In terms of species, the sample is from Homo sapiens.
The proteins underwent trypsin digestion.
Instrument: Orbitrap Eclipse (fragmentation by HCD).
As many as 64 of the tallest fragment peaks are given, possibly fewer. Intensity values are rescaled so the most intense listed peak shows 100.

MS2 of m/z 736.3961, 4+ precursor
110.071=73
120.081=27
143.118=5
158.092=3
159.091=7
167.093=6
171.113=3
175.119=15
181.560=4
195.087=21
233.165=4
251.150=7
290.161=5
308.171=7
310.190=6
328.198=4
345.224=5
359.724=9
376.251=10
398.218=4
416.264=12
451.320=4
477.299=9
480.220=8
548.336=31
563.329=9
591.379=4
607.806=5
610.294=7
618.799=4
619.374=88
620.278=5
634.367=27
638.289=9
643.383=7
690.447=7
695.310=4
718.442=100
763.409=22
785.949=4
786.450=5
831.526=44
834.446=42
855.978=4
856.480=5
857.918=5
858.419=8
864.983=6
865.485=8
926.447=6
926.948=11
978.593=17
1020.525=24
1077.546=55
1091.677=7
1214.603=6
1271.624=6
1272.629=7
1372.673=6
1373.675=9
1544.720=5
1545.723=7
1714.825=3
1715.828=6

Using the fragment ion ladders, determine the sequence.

For precursor m/z 736.3961 and charge 4+: neutral mass 2941.555 Da.

y series, read from the C-terminus, beginning at water plus a proton (19.018):
y1 175.119: +156.101 = R
y3 345.224: +170.105 = a gap consistent with A + V, or G + L/I
y4 416.264: +71.040 = A
y5 563.329: +147.065 = F
y6 634.367: +71.038 = A
y7 763.409: +129.042 = E
y8 834.446: +71.037 = A
y9 1020.525: +186.079 = W
y10 1077.546: +57.021 = G
y11 1214.603: +137.057 = H
y12 1271.624: +57.021 = G
y13 1372.673: +101.049 = T
y15 1544.720: +172.047 = a gap consistent with D + G
y17 1714.825: +170.105 = a gap consistent with A + V, or G + L/I
Subtracting the last y ion from MH+: 1227.74 = residues left unassigned

Start at 1.007 (a proton) and follow the b series from the N-terminus:
b1 376.251: +375.244 = A with the terminal +304.21
b2 477.299: +101.048 = T
b3 548.336: +71.037 = A
b4 619.374: +71.038 = A
b5 718.442: +99.068 = V
b6 831.526: +113.084 = L/I
b7 978.593: +147.067 = F
b8 1091.677: +113.084 = L/I

Between the cleavages of b 1091.677 and y 1714.825, by the precursor mass: 137.07 = H

That gives (tmtpro)-ATAAVLFLH{170.105}{172.047}TGHGWAEAFA{170.105}R; these steps do not settle the rest. L stands for leucine or isoleucine, which have the same mass.

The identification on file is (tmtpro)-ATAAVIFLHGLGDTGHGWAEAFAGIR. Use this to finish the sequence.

Gap 170.105 -> GL (170.106)
Gap 172.047 -> GD (172.048)
Gap 170.105 -> GI (170.106)
Whole peptide: calculated 2941.552 Da, measured 2941.555.

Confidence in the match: firm
Matched peaks: 175.119 [y1 +R]; 345.224 [y3 +GI]; 416.264 [y4 +A]; 563.329 [y5 +F]; 634.367 [y6 +A]; 763.409 [y7 +E]; 834.446 [y8 +A]; 1020.525 [y9 +W]; 1077.546 [y10 +G]; 1214.603 [y11 +H]; 607.806 [y11²⁺]; 1271.624 [y12 +G]; 1372.673 [y13 +T]; 1544.720 [y15 +GD]; 1714.825 [y17 +GL]; 857.918 [y17²⁺]; 926.447 [y18²⁺ +H]; 376.251 [b1 +(tmtpro)-A]; 477.299 [b2 +T]; 548.336 [b3 +A]; 619.374 [b4 +A]; 718.442 [b5 +V]; 831.526 [b6 +I]; 978.593 [b7 +F]; 1091.677 [b8 +L]; 643.383 [b10²⁺ +HG]; 785.949 [b13²⁺ +LGD]; 864.983 [b15²⁺ +TG]; 158.092 [y1-NH3]; 328.198 [y3-NH3]; 855.978 [b15-H2O²⁺]; 591.379 [a4]; 690.447 [a5]; 143.118 [internal AV-CO]; 167.093 [internal HG-CO]; 171.113 [internal AV]; 195.087 [internal HG]; 251.150 [internal LH]; 308.171 [internal LHG]; 398.218 [internal FLH]; 110.071 [imm H]; 120.081 [imm F]; 159.091 [imm W]; 786.450 [b13²⁺ iso1]; 856.480 [b15-H2O²⁺ iso1]; 858.419 [y17²⁺ iso1]; 865.485 [b15²⁺ iso1]; 926.948 [y18²⁺ iso1]; 1272.629 [y12 iso1]; 1373.675 [y13 iso1]; 1545.723 [y15 iso1]; 1715.828 [y17 iso1]